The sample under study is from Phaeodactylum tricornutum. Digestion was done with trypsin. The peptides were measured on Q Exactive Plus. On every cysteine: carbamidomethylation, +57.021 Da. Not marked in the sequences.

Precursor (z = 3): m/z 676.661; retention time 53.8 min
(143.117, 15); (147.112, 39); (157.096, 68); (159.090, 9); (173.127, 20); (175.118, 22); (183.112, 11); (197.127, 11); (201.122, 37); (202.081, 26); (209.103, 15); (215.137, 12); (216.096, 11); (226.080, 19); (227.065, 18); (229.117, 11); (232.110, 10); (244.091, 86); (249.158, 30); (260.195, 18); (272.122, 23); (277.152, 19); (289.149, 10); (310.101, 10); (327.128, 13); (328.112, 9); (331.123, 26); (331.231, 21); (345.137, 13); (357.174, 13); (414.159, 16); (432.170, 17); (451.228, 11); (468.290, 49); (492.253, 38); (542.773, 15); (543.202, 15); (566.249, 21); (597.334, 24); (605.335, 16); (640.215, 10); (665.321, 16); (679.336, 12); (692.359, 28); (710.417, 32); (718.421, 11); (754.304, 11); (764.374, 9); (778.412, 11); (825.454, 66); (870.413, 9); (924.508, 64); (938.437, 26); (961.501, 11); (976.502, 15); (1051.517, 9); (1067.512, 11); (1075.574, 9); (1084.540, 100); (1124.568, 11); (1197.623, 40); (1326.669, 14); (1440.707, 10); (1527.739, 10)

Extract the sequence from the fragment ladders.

Charge 3+ and m/z 676.661 put the neutral mass of the precursor at 2026.961 Da.

Starting from water plus a proton (19.018), the y series reads from the C-terminus:
y1 147.112: +128.094 = K
y2 260.195: +113.083 = L/I
y3 331.231: +71.036 = A
y4 468.290: +137.059 = H
y5 597.334: +129.044 = E
y6 710.417: +113.083 = L/I
y8 924.508: +214.091 = perhaps D + V (order unknown)
y9 1084.540: +160.032 = C(+57.02)
y10 1197.623: +113.083 = L/I
y11 1326.669: +129.046 = E
y12 1440.707: +114.038 = N
y13 1527.739: +87.032 = S
End of the y ladder to MH+: 500.23 = an open gap

b ladder, starting at 1.007 for a proton, read from the N-terminus:
b? 157.096: +156.089 = perhaps R, or G + V (order unknown)
b? 272.122: +115.026 = D

The complement of y 1527.739 lies 229.11 from b 272.122: perhaps Q + T (order unknown)

What the steps support is (156.089 Da)D(229.11 Da)SNELC(214.091 Da)LEHALK; they leave the rest open. Any L could be I.

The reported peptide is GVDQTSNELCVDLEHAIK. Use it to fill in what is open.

The gap of 156.089 is GV, calculated 156.090.
The gap of 229.11 is QT, calculated 229.106.
The gap of 214.091 is VD, calculated 214.095.
Calculated mass 2026.963 Da; observed 2026.961 Da.

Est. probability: 99%
Peak labels: 1084.540 is y9, 244.091 is int(DQ), 157.096 is b2, 924.508 is y8, 468.290 is y4, 1197.623 is y10, 147.112 is y1, 201.122 is int(DL-CO), 710.417 is y6, 331.123 is int(SNE), 202.081 is int(SN), 597.334 is y5, 272.122 is b3, 331.231 is y3, 260.195 is y2, 432.170 is int(DQTS), 542.773 is y9++, 209.103 is int(HA), 1326.669 is y11, 345.137 is int(DQT), 327.128 is int(DQT-H2O), 357.174 is int(NEL), 1067.512 is y9-NH3, 216.096 is int(DQ-CO), 229.117 is int(DL), 451.228 is int(LEHA), 1440.707 is y12, 1527.739 is y13, 764.374 is y13++, 870.413 is y15-NH3++